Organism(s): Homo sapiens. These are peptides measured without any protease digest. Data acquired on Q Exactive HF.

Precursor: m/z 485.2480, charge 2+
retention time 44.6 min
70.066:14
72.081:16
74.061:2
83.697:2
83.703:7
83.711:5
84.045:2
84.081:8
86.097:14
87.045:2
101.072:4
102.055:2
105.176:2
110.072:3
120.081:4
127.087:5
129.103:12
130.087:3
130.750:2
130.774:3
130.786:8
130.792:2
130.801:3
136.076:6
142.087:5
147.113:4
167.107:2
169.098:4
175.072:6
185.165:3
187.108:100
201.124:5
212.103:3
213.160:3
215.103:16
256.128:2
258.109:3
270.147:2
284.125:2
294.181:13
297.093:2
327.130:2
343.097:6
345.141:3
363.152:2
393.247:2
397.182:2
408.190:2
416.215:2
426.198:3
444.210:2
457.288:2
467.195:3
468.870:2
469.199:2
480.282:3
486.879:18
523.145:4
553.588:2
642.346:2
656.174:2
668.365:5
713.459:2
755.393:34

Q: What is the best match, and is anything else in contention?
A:
* DVSSTSVFK	0.99

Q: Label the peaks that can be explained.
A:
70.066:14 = n/a
72.081:16 = imm V
74.061:2 = imm T
83.697:2 = n/a
83.703:7 = n/a
83.711:5 = n/a
84.045:2 = n/a
84.081:8 = imm K-NH3
86.097:14 = n/a
87.045:2 = n/a
101.072:4 = n/a
102.055:2 = n/a
105.176:2 = n/a
110.072:3 = n/a
120.081:4 = imm F
127.087:5 = n/a
129.103:12 = y1-H2O
130.087:3 = y1-NH3
130.750:2 = n/a
130.774:3 = n/a
130.786:8 = n/a
130.792:2 = n/a
130.801:3 = n/a
136.076:6 = n/a
142.087:5 = n/a
147.113:4 = y1
167.107:2 = n/a
169.098:4 = n/a
175.072:6 = int SS
185.165:3 = n/a
187.108:100 = a2
201.124:5 = n/a
212.103:3 = n/a
213.160:3 = n/a
215.103:16 = b2
256.128:2 = n/a
258.109:3 = n/a
270.147:2 = n/a
284.125:2 = b3-H2O
294.181:13 = y2
297.093:2 = n/a
327.130:2 = n/a
343.097:6 = n/a
345.141:3 = n/a
363.152:2 = int SSTS
393.247:2 = y3
397.182:2 = n/a
408.190:2 = n/a
416.215:2 = n/a
426.198:3 = n/a
444.210:2 = n/a
457.288:2 = n/a
467.195:3 = n/a
468.870:2 = n/a
469.199:2 = n/a
480.282:3 = y4
486.879:18 = n/a
523.145:4 = n/a
553.588:2 = n/a
642.346:2 = n/a
656.174:2 = n/a
668.365:5 = y6
713.459:2 = n/a
755.393:34 = y7